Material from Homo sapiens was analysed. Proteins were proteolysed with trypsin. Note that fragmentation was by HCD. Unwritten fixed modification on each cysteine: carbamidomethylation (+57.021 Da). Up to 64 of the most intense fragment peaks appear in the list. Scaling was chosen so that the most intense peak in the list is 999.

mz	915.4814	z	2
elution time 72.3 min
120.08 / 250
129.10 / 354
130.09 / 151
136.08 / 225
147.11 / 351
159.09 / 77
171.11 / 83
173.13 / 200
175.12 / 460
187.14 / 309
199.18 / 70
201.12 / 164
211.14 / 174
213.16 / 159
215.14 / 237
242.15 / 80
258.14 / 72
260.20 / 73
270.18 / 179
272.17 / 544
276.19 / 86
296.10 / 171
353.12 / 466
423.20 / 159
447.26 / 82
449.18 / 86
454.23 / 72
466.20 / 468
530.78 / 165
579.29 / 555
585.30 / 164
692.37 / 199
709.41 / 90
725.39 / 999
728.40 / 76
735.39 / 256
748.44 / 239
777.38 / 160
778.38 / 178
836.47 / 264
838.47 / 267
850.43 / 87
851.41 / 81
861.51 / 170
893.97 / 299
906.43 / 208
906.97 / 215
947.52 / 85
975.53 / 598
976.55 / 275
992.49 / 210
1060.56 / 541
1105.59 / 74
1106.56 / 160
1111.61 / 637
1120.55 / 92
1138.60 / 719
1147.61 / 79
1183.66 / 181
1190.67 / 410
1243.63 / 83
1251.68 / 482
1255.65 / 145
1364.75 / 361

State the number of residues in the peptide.
The peptide is 15 residues long.

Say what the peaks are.
  175.12 y1 +R
  272.17 y2 +P
  725.39 y6
  838.47 y7 +I
  975.53 y8 +H
  1138.60 y9 +Y
  1251.68 y10 +I
  836.47 y14^2+
  296.10 b2 +[Carbamyl]-DH
  353.12 b3 +G
  466.20 b4 +L
  579.29 b5 +L
  692.37 b6 +I
  992.49 b8 +YH
  906.97 parent-NH3^2+
  171.11 int(GL)
  211.14 int(IP)
  454.23 int(PQVE)
  136.08 imm(Y)

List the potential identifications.
[Carbamyl]-DHGLLIYHIPQVEPR [99%]

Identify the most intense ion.
m/z 725.39: y6, the last 6 residues (PQVEPR), charge 1+.

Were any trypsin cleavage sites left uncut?
Missed cleavages: none.

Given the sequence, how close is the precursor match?
With a calculated m/z of 915.4865, the error comes to -5.6 ppm.